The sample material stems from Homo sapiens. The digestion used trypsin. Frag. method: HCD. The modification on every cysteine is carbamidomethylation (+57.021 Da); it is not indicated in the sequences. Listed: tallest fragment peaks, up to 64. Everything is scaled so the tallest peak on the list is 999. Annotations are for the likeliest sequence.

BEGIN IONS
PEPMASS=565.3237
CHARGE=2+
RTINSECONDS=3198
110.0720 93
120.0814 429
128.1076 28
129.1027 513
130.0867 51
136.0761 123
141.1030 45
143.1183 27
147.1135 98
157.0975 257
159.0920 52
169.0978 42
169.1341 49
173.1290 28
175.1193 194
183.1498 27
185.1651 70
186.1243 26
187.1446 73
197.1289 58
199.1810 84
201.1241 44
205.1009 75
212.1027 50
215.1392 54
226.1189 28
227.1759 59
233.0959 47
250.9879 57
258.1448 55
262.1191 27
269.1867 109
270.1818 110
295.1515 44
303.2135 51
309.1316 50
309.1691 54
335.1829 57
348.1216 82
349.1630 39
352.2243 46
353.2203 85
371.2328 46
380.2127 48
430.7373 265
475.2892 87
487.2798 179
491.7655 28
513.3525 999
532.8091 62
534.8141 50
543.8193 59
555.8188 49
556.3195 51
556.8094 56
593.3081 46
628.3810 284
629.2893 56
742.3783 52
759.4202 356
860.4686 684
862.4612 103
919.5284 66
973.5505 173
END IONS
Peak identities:
175.1193: y(1)
303.2135: y(2)
513.3525: y(4)
628.3810: y(5)
759.4202: y(6)
380.2127: y(6)^2
860.4686: y(7)
430.7373: y(7)^2
973.5505: y(8)
487.2798: y(8)^2
157.0975: b(1)
270.1818: b(2)
371.2328: b(3)
353.2203: b(3)-18
129.1027: a(1)
556.3195: parent-18^2
556.8094: parent-17^2
187.1446: internal-LT-28
197.1289: internal-LT-18
205.1009: internal-TM-28
215.1392: internal-LT
233.0959: internal-TM
348.1216: internal-TMD
Proposed sequence: [+43.0058]-LLTMDPIKR (confidence 0.99)
Modifications: carbamylation on the N-terminus | Chemical formula: C49H88N14O14S | Calculated mass: 1128.6325 Da | Mass error: +0.3 ppm | Bond coverage: 7 of 8 | Protein: Cyclin-dependent kinase 8 (CDK8, P49336) | Position in protein: 315-323 | Organism: Homo sapiens